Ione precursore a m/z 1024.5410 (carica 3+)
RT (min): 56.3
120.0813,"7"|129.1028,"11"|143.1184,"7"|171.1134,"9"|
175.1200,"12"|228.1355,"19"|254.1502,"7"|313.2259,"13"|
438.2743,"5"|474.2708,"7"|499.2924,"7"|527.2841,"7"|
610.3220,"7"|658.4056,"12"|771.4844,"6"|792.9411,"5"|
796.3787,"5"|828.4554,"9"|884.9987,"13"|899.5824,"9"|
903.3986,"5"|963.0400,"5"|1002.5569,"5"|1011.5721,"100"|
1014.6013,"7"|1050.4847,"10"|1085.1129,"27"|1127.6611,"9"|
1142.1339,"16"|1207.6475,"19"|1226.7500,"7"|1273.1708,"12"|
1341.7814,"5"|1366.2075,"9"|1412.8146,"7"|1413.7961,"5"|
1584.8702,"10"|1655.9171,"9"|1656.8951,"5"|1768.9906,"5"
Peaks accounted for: {"y(1) +R": 175.12, "y(4) +ALD": 474.27, "y(7) +IAL": 771.48, "y(8) +K": 899.58, "y(9) +D": 1014.60, "y(11) +VL": 1226.75, "y(12) +D": 1341.78, "y(13) +A": 1412.81, "y(15) +GD": 1584.87, "y(15)^2": 792.94, "y(16) +A": 1655.92, "y(16)^2": 828.46, "y(17) +L": 1768.99, "y(17)^2": 885.00, "y(19)^2 +GV": 963.04, "y(20)^2 +P": 1011.57, "y(21)^2 +F": 1085.11, "y(22)^2 +N": 1142.13, "y(23)^2 +M": 1207.65, "y(24)^2 +M": 1273.17, "y(26)^2 +GE": 1366.21, "b(2) +VA": 171.11, "b(3) +G": 228.14, "b(6) +LGE": 527.28, "b(9) +MMN": 903.40, "b(10) +F": 1050.48, "y(9)-NH3^2": 499.29, "y(20)-H2O^2": 1002.56, "a(2)": 143.12, "int(PGV)": 254.15, "int(KIA)": 313.23, "int(PGVLA)": 438.27, "imm. F": 120.08}
Proposed peptides:
  VAGLGEMMNFPGVLAGDADVLDKIALALDR, very strong
Modifications: none | Elemental formula: C135H223N35O42S2 | Mass error: +5.9 ppm | Share of listed intensity explained: 88% | Bonds covered: 20 of 29 | Source protein: Adenine deaminase (ade, Q72EX7) | Location: 165-194 | Precursor neutral mass: 3070.601 Da | Order taken from the database: V1-A2, G5-E6, G12-V13, G16-D17, V20-L21, I24-L26, A27-D29

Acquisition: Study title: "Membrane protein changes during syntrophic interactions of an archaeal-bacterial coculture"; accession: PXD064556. Species listed for the study: Nitratidesulfovibrio vulgaris str. Hildenborough and Methanococcus maripaludis S2. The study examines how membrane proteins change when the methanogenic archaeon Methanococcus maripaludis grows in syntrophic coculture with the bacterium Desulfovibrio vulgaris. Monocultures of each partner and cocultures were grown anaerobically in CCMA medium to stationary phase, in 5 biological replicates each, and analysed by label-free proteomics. The protease used was trypsin. Mass spectrometer: Orbitrap Exploris 480. Fragmentation method: HCD.